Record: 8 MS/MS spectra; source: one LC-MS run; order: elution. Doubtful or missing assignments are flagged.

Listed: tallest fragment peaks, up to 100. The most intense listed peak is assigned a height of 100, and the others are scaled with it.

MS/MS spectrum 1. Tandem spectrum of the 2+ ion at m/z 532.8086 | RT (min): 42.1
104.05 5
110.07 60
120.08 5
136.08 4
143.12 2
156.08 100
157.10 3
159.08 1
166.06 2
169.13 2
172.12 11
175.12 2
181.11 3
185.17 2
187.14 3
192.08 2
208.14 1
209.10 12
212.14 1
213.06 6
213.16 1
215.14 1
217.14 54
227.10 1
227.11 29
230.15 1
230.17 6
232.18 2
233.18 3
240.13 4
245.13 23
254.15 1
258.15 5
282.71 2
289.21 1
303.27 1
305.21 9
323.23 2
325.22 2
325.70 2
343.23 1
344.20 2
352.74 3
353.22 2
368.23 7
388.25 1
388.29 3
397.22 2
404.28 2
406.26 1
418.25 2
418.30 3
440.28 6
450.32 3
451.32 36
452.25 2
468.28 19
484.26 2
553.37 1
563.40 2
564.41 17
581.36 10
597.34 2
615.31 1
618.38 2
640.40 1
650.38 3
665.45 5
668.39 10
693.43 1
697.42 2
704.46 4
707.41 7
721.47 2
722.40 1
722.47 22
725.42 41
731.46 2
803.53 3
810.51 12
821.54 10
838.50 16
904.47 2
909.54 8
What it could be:
1. [TMTpro]-YLSGIAH (near certain, 98%)
From protein: Mitochondrial-processing peptidase subunit alpha (PMPCA, Q10713); Cleavage: one end was not made by the enzyme
Assigned peaks: 110.07 is imm H | 136.08 is imm Y | 156.08 is y1 | 209.10 is y2-H2O | 227.11 is y2 | 240.13 is internal LSG-H2O | 258.15 is internal LSG | 305.21 is tag ion | 397.22 is y4 | 440.28 is a1 | 468.28 is b1 | 484.26 is y5 | 553.37 is a2 | 581.36 is b2 | 597.34 is y6 | 640.40 is a3 | 650.38 is b3-H2O | 668.39 is b3 | 697.42 is a4 | 707.41 is b4-H2O | 725.42 is b4 | 810.51 is a5 | 838.50 is b5 | 909.54 is b6

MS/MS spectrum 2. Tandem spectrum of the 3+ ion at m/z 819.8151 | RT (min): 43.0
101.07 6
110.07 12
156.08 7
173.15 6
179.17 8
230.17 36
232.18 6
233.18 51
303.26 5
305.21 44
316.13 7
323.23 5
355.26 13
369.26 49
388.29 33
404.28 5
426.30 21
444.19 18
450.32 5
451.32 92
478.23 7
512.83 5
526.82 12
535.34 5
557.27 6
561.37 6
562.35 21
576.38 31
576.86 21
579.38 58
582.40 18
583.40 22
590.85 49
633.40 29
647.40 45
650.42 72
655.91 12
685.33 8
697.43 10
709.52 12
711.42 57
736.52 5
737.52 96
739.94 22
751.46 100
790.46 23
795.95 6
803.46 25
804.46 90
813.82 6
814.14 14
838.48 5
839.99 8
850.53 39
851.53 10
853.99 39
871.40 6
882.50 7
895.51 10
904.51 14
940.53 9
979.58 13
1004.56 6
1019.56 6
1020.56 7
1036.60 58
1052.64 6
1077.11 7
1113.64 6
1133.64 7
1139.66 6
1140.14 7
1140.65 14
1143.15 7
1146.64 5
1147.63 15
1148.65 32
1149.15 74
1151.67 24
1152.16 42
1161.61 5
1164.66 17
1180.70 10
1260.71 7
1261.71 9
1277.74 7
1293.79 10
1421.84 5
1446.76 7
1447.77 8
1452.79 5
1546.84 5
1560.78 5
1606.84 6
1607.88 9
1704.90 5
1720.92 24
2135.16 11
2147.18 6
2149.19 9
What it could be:
1. [TMTpro]-K[TMTpro]PW[Dioxidation]QLQGEVTAQK[TMTpro] (very likely, 90%)
From protein: U3 small nucleolar ribonucleoprotein protein MPP10 (MPHOSPH10, O00566)
Assigned peaks: 101.07 is imm Q | 305.21 is tag ion | 316.13 is internal PW[Dioxidation] | 369.26 is b1²⁺ | 444.19 is internal PW[Dioxidation]Q | 451.32 is y1 | 526.82 is b3²⁺ | 557.27 is internal PW[Dioxidation]QL | 561.37 is y2-H2O | 562.35 is y2-NH3 | 579.38 is y2 | 590.85 is b4²⁺ | 647.40 is b5²⁺ | 650.42 is y3 | 685.33 is internal PW[Dioxidation]QLQ | 709.52 is a1 | 711.42 is b6²⁺ | 737.52 is b1 | 739.94 is b7²⁺ | 751.46 is y4 | 795.95 is b8-NH3²⁺ | 804.46 is b8²⁺ | 813.82 is prec-H2O³⁺ | 814.14 is prec-NH3³⁺ | 850.53 is y5 | 853.99 is b9²⁺ | 895.51 is b10-H2O²⁺ | 904.51 is b10²⁺ | 979.58 is y6 | 1019.56 is y7-NH3 | 1020.56 is y7-NH3 isotope | 1036.60 is y7 | 1052.64 is b3 | 1146.64 is y8-H2O | 1147.63 is y8-NH3 | 1164.66 is y8 | 1180.70 is b4 | 1260.71 is y9-NH3 | 1261.71 is y9-NH3 isotope | 1277.74 is y9 | 1293.79 is b5 | 1421.84 is b6 | 1606.84 is y11-NH3 | 1720.92 is y12

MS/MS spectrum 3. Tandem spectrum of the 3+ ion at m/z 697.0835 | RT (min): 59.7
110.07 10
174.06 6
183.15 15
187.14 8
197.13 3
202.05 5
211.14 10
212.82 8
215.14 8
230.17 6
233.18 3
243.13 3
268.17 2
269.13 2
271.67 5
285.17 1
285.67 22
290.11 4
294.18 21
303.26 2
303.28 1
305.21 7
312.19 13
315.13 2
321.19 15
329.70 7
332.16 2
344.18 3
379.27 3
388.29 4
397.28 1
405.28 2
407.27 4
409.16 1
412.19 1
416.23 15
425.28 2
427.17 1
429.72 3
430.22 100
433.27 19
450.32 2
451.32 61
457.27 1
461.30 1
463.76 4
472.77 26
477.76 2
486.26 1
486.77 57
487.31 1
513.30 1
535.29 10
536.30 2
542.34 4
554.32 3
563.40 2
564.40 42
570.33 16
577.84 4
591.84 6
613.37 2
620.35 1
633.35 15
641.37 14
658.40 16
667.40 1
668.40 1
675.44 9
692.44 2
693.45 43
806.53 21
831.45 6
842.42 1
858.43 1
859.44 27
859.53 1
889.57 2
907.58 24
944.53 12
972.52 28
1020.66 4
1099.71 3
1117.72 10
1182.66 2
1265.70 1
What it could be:
1. [TMTpro]-QHAW[Dioxidation]LPLTIEIK[TMTpro] (very likely, 90%)
From protein: T-cell leukemia/lymphoma protein 1A (TCL1A, P56279)
Assigned peaks: 110.07 is imm H | 183.15 is internal LP-CO | 187.14 is internal LT-CO | 197.13 is internal LT-H2O | 211.14 is internal LP | 215.14 is internal LT | 243.13 is internal IE | 285.67 is b2²⁺ | 290.11 is internal AW[Dioxidation] | 294.18 is internal PLT-H2O | 305.21 is tag ion | 312.19 is internal PLT | 321.19 is b3²⁺ | 332.16 is internal W[Dioxidation]L | 344.18 is internal TIE | 405.28 is a1 | 425.28 is internal LPLT | 427.17 is internal HAW[Dioxidation] | 430.22 is b4²⁺ | 433.27 is b1 | 451.32 is y1 | 457.27 is internal LTIE | 477.76 is b5-H2O²⁺ | 486.77 is b5²⁺ | 535.29 is b6²⁺ | 542.34 is a2 | 554.32 is internal PLTIE | 564.40 is y2 | 570.33 is b2 | 591.84 is b7²⁺ | 613.37 is a3 | 633.35 is b8-H2O²⁺ | 641.37 is b3 | 667.40 is internal PLTIEI | 675.44 is y3-H2O | 693.45 is y3 | 806.53 is y4 | 831.45 is a4 | 859.44 is b4 | 889.57 is y5-H2O | 907.58 is y5 | 944.53 is a5 | 972.52 is b5 | 1020.66 is y6 | 1099.71 is y7-H2O | 1117.72 is y7 | 1182.66 is b7 | 1265.70 is b8-H2O

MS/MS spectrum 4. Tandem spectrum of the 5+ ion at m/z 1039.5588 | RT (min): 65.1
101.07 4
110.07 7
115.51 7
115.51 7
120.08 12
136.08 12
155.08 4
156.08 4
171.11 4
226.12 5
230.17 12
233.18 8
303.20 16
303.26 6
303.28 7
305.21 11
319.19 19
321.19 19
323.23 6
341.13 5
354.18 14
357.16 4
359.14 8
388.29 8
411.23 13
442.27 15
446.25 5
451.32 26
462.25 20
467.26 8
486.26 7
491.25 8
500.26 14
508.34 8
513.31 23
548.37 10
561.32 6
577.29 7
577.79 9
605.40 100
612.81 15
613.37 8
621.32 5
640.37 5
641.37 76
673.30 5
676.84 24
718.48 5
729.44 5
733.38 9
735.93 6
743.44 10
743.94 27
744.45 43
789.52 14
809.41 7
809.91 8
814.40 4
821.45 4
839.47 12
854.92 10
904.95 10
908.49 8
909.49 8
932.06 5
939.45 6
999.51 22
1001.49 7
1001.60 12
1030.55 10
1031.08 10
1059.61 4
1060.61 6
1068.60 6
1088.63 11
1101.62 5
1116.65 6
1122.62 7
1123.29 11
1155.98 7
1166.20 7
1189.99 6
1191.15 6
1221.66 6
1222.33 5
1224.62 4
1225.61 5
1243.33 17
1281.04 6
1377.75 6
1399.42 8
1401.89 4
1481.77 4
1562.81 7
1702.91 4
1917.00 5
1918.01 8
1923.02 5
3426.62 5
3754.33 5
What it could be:
1. [TMTpro]-HAQPTC[Carbamidomethyl]PGAQLC[Carbamidomethyl]TVYYASLNFRDIM[Oxidation]LATGK[TMTpro]LSPDAIPGK[TMTpro] as its M+3 isotope (very likely, 85%)
From protein: Fatty acid synthase (FASN, P49327)
Assigned peaks: 101.07 is imm Q | 110.07 is imm H | 120.08 is imm F | 136.08 is imm Y | 155.08 is internal PG | 226.12 is internal QP | 303.20 is y3²⁺ | 305.21 is tag ion | 321.19 is b3²⁺ | 341.13 is internal PTC[Carbamidomethyl]-H2O | 354.18 is internal PGAQ | 359.14 is internal PTC[Carbamidomethyl] | 411.23 is b5-H2O²⁺ | 442.27 is b1 | 451.32 is y1 | 467.26 is internal PGAQL | 491.25 is b6-H2O²⁺ | 500.26 is b6²⁺ | 508.34 is y2 | 513.31 is b2 | 577.29 is b8²⁺ | 577.79 is b8²⁺ isotope | 605.40 is y3 | 612.81 is b9²⁺ | 613.37 is a3 | 641.37 is b3 | 676.84 is b10²⁺ | 718.48 is y4 | 733.38 is b11²⁺ | 789.52 is y5 | 821.45 is b5-H2O | 839.47 is b5 | 854.92 is b13-H2O²⁺ | 932.06 is y13²⁺ | 999.51 is b6 | 1001.60 is y7 | 1088.63 is y8 | 1122.62 is y25³⁺ | 1224.62 is b9 | 1225.61 is b9 isotope

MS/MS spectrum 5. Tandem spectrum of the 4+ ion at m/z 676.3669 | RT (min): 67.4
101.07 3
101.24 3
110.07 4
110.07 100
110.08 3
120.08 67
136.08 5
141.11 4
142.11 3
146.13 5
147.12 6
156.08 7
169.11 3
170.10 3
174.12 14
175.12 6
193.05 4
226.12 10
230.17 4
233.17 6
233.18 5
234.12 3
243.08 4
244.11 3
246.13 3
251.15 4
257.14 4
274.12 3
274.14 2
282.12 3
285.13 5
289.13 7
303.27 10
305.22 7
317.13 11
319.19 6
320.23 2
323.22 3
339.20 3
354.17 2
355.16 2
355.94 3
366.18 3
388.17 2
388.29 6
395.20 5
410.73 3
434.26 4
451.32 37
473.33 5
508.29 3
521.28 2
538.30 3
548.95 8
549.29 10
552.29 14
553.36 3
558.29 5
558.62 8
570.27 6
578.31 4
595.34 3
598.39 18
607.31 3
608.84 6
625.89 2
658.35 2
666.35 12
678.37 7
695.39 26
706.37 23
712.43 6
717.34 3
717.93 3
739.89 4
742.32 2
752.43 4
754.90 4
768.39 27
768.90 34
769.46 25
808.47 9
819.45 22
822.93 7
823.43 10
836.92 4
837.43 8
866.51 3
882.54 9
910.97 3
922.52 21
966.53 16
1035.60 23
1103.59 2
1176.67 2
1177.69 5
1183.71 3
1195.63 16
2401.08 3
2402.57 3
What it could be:
1. [TMTpro]-ESGQLFHIDFGHFLGNFK[TMTpro] as its M+1 isotope (near certain, 99%)
From protein: Phosphatidylinositol 4,5-bisphosphate 3-kinase catalytic subunit delta isoform (PIK3CD, O00329)
Assigned peaks: 101.07 is imm Q | 110.07 is imm H | 120.08 is imm F | 251.15 is internal HI | 257.14 is internal FH-CO | 285.13 is internal FH | 305.22 is tag ion | 366.18 is internal HID | 434.26 is b1 | 451.32 is y1 | 521.28 is b2 | 552.29 is b7²⁺ | 558.29 is b12³⁺ | 558.62 is b12³⁺ isotope | 578.31 is b3 | 598.39 is y2 | 607.31 is b13³⁺ | 608.84 is b8²⁺ | 666.35 is b9²⁺ | 706.37 is b4 | 712.43 is y3 | 739.89 is b10²⁺ | 752.43 is y4-NH3 | 768.39 is b11²⁺ | 768.90 is b11²⁺ isotope | 769.46 is y4 | 819.45 is b5 | 836.92 is b12²⁺ | 837.43 is b12²⁺ isotope | 882.54 is y5 | 966.53 is b6 | 1103.59 is b7

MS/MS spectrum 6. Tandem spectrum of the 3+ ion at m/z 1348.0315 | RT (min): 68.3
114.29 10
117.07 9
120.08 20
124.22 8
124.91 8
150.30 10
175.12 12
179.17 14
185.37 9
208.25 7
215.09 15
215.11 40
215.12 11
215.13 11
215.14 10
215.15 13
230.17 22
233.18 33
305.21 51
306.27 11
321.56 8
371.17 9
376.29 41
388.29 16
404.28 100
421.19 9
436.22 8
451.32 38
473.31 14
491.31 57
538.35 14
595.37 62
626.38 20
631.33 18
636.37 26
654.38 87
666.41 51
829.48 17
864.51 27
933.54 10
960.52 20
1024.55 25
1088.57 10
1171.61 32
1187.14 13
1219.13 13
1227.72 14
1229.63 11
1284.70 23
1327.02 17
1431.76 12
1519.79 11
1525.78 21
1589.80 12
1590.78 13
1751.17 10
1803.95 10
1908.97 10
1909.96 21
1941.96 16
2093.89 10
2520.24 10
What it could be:
1. [TMTpro]-VSYPLC[Carbamidomethyl]FIFSSPVGC[Carbamidomethyl]K[TMTpro]PEQQM[Oxidation]MYAGSK[TMTpro] as its M+2 isotope (very likely, 95%)
Assigned peaks: 120.08 is imm F | 305.21 is tag ion | 371.17 is internal PLC[Carbamidomethyl] | 376.29 is a1 | 404.28 is b1 | 421.19 is internal LC[Carbamidomethyl]F | 451.32 is y1 | 473.31 is b2-H2O | 491.31 is b2 | 538.35 is y2 | 595.37 is y3 | 626.38 is a3 | 631.33 is internal PLC[Carbamidomethyl]FI | 636.37 is b3-H2O | 654.38 is b3 | 666.41 is y4 | 829.48 is y5 | 864.51 is b5 | 960.52 is y6 | 1024.55 is b6 | 1171.61 is b7 | 1284.70 is b8 | 1431.76 is b9

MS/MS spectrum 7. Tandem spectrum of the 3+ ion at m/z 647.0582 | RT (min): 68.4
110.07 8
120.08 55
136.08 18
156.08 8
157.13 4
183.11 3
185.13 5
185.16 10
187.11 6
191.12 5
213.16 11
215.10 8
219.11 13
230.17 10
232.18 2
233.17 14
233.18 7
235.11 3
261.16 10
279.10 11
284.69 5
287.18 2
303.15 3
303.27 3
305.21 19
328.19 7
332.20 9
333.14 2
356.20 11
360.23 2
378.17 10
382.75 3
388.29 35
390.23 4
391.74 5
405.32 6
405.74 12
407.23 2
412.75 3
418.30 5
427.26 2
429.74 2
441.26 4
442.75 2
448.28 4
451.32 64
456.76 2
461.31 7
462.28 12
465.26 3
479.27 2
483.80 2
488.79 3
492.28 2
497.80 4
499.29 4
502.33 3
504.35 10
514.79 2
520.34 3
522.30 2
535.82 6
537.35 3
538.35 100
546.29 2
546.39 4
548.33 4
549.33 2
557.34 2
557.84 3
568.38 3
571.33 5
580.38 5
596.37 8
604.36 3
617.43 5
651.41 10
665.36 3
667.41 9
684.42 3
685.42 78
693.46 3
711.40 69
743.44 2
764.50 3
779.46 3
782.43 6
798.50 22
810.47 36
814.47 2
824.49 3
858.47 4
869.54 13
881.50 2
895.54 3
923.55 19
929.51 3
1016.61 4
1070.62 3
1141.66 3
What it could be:
1. K[TMTpro]YDVLFALFSK[TMTpro] (very likely, 95%)
From protein: Retinoblastoma-associated protein (RB1, P06400)
Assigned peaks: 120.08 is imm F | 136.08 is imm Y | 157.13 is internal AL-CO | 185.13 is internal AL | 185.16 is internal VL-CO | 187.11 is internal DV-CO | 191.12 is internal FA-CO | 213.16 is internal VL | 215.10 is internal DV | 219.11 is internal FA | 233.17 is internal LF-CO | 235.11 is internal FS | 261.16 is internal LF | 279.10 is internal YD | 305.21 is tag ion | 328.19 is internal DVL | 332.20 is internal LFA | 356.20 is b3²⁺ | 360.23 is internal VLF | 378.17 is internal YDV | 405.32 is a1 | 405.74 is b4²⁺ | 451.32 is y1 | 462.28 is b5²⁺ | 520.34 is y2-H2O | 535.82 is b6²⁺ | 538.35 is y2 | 568.38 is a2 | 571.33 is b7²⁺ | 596.37 is b2 | 667.41 is y3-H2O | 685.42 is y3 | 711.40 is b3 | 798.50 is y4 | 810.47 is b4 | 869.54 is y5 | 923.55 is b5 | 1016.61 is y6 | 1070.62 is b6 | 1141.66 is b7

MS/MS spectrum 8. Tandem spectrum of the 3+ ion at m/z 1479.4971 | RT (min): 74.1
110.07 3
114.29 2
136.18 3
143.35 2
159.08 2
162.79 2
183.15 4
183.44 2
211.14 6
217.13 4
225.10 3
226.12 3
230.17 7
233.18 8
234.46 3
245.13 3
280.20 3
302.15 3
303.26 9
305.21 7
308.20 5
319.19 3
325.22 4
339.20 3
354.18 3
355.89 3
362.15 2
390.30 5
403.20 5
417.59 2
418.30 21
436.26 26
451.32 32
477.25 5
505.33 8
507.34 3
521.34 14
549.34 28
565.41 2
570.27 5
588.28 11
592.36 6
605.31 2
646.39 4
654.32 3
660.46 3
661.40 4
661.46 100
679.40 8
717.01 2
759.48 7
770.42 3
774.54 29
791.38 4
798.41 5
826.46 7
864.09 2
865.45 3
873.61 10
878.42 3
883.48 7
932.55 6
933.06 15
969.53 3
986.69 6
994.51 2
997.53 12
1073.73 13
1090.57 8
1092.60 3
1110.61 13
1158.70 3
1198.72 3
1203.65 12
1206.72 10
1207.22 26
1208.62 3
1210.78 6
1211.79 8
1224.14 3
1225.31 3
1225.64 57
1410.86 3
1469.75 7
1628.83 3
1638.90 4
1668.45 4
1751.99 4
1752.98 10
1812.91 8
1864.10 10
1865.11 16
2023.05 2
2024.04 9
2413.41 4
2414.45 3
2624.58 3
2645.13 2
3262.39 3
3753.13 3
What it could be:
1. [TMTpro]-LSSSFGNLDPFGTGQPLPPLQIPQQTAQ[Deamidated]HSIVLPLK[TMTpro] as its M+1 isotope (long shot, 30%)
2. [TMTpro]-LSSSFGNLDPFGTGQPLPPLQIPQQTAQHSIVLPLK[TMTpro] as its M+2 isotope (long shot, 25%)
3. [TMTpro]-LSSSFGNLDPFGTGQPLPPLQ[Deamidated]IPQQTAQHSIVLPLK[TMTpro] as its M+1 isotope (long shot, 25%)
Assigned peaks, assuming the first: 110.07 is imm H | 159.08 is internal GT | 183.15 is internal PL-CO | 211.14 is internal PL | 217.13 is internal PF-CO | 225.10 is internal HS | 226.12 is internal QP | 245.13 is internal PF | 302.15 is internal PFG | 305.21 is tag ion | 308.20 is internal PLP | 339.20 is internal QPL | 354.18 is internal PQQ | 390.30 is a1 | 403.20 is internal PFGT | 418.30 is b1 | 436.26 is internal QPLP | 451.32 is y1 | 505.33 is b2 | 549.34 is internal PPLQI | 588.28 is internal PFGTGQ | 592.36 is b3 | 646.39 is internal PLPPLQ | 661.46 is y3 | 679.40 is b4 | 774.54 is y4 | 826.46 is b5 | 873.61 is y5 | 883.48 is b6 | 986.69 is y6 | 997.53 is b7 | 1073.73 is y7 | 1092.60 is b8-H2O | 1110.61 is b8 | 1207.22 is y19²⁺ | 1208.62 is b9-NH3 | 1210.78 is y8 | 1211.79 is y8 isotope | 1225.64 is b9 | 1410.86 is y10 | 1469.75 is b11 | 1812.91 is b15 | 2023.05 is b17 | 2024.04 is b17 isotope | 2413.41 is y19

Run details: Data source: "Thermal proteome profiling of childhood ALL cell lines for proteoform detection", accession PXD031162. The sample material stems from Homo sapiens. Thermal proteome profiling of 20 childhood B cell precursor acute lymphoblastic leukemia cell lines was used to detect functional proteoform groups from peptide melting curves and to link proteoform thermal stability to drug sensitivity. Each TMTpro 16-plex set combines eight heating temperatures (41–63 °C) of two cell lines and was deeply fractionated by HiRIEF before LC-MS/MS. The sample: material: cells; health: childhood B cell precursor acute lymphoblastic leukemia; extract: soluble protein after heat treatment; fraction: 55. Digested with trypsin. Run on Q Exactive HF, fragmented with HCD.